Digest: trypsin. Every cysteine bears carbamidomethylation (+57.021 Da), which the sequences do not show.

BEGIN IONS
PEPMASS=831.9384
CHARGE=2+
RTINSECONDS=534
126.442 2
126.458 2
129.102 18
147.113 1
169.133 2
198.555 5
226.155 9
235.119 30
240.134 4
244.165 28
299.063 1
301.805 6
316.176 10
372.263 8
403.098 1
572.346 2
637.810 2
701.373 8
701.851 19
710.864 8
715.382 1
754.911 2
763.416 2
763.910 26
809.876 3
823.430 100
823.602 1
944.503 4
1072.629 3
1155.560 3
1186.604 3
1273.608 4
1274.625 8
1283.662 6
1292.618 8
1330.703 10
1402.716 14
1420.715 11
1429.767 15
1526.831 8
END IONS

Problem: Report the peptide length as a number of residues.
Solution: Peptide length = 14 residues.

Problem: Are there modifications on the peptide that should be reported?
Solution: Modifications to report: none.

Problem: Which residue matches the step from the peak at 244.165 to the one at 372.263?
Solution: With a residue mass of 128.095, lysine (K) matches the gap of 128.098.

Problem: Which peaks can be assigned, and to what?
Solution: [(147.113, "y1 +K"), (244.165, "y2 +P"), (372.263, "y3 +K"), (572.346, "y5 +AE"), (701.373, "y6 +E"), (763.416, "y13^2"), (235.119, "b2 +HP"), (129.102, "y1-H2O"), (226.155, "y2-H2O"), (754.911, "y13-NH3^2"), (316.176, "b3-H2O"), (1273.608, "b11-H2O"), (637.810, "b11-NH3^2"), (701.851, "b12-NH3^2"), (823.430, "parent-NH3^2")]

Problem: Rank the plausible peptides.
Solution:
* HPVEEKLEEAEKPK 99%

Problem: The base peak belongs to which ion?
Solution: The peak at m/z 823.430 is assigned to parent-NH3^2, which represents the whole peptide after loss of ammonia.

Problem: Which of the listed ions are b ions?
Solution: b2.

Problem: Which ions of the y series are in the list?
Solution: y1, y2, y3, y5, y6 and y13.